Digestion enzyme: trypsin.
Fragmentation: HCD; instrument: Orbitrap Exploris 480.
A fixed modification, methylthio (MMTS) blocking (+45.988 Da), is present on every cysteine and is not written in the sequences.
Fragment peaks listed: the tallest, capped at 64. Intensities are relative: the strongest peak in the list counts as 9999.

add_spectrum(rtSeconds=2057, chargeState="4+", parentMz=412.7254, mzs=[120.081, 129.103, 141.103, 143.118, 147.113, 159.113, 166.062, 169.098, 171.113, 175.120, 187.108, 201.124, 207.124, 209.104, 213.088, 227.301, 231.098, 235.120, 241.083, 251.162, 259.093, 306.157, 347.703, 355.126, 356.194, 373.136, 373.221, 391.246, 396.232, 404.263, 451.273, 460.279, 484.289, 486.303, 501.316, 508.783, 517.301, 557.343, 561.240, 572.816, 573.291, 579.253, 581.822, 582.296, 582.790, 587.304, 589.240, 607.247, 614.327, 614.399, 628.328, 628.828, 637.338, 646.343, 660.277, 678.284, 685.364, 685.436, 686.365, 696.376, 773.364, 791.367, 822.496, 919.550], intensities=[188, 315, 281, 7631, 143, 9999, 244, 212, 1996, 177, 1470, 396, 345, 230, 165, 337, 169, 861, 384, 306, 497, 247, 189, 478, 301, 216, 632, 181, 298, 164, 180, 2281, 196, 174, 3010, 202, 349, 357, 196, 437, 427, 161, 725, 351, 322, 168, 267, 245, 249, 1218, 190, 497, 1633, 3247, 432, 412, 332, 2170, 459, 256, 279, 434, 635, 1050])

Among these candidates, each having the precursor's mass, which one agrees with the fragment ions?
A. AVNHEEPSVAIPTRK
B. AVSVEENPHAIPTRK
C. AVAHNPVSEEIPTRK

Option B, AVSVEENPHAIPTRK. Ion types: b and y; matched: 7 for A, 13 for B and 6 for C.

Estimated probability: 99%
Peaks accounted for: 147.113 [y1+ +K] | 404.263 [y3+ +TR] | 501.316 [y4+ +P] | 251.162 [y4++] | 614.399 [y5+ +I] | 685.436 [y6+ +A] | 822.496 [y7+ +H] | 919.550 [y8+ +P] | 460.279 [y8++] | 517.301 [y9++ +N] | 581.822 [y10++ +E] | 646.343 [y11++ +E] | 171.113 [b2+ +AV] | 129.103 [y1-H2O+] | 484.289 [y4-NH3+] | 451.273 [y8-H2O++] | 508.783 [y9-NH3++] | 572.816 [y10-H2O++] | 637.338 [y11-H2O++] | 143.118 [a2+] | 159.113 [internal VS-CO] | 169.098 [internal VS-H2O] | 187.108 [internal VS] | 207.124 [internal PH-CO] | 209.104 [internal HA] | 231.098 [internal EE-CO] | 235.120 [internal PH] | 241.083 [internal EE-H2O] | 259.093 [internal EE] | 306.157 [internal PHA] | 355.126 [internal EEN-H2O] | 373.136 [internal EEN]